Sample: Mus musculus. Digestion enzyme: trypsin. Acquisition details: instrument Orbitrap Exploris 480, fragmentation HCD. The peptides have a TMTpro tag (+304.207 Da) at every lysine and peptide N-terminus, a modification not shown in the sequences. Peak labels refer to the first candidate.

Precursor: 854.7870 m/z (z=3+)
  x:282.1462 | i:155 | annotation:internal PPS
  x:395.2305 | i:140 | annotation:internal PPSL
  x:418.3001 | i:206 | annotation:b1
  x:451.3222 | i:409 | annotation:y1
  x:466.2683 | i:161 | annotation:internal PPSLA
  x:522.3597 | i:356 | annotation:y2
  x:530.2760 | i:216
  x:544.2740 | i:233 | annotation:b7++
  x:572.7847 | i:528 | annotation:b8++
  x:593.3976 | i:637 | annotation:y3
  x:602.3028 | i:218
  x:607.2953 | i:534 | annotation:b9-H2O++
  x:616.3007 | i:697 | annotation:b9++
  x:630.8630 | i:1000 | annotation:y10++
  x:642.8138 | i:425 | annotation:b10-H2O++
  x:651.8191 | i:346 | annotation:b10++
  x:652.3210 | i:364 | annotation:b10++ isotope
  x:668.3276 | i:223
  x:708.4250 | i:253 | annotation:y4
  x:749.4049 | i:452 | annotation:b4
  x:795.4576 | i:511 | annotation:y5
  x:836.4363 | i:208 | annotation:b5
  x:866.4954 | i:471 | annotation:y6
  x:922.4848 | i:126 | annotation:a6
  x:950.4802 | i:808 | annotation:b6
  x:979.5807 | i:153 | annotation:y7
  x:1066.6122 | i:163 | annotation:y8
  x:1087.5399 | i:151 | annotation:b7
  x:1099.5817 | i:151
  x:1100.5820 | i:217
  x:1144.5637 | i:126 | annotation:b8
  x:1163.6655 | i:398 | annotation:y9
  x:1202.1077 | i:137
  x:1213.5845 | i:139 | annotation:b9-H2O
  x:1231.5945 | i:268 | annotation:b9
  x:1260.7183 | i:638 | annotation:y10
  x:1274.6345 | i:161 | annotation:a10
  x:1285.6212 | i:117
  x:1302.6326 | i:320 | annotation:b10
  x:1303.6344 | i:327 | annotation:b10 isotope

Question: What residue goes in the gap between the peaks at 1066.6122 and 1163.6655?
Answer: A difference of 97.0533 is observed; it matches proline (P), residue mass 97.0528.

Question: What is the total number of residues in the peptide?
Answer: Residues: 20.

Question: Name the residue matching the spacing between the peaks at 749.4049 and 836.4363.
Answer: It works out to 87.0314, which fits serine (S) (residue mass 87.0320).

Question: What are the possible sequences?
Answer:
* ISEDSNHGSAPPSLASDAAK 99%

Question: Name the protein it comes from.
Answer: 1-phosphatidylinositol 4,5-bisphosphate phosphodiesterase beta-1 (Plcb1, Q9Z1B3), residues 1173 to 1192; it is shared, with other genes numbering 1.

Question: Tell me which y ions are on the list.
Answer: y1, y2, y3, y4, y5, y6, y7, y8, y9 and y10.

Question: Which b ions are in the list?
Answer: b1, b4, b5, b6, b7, b8, b9 and b10.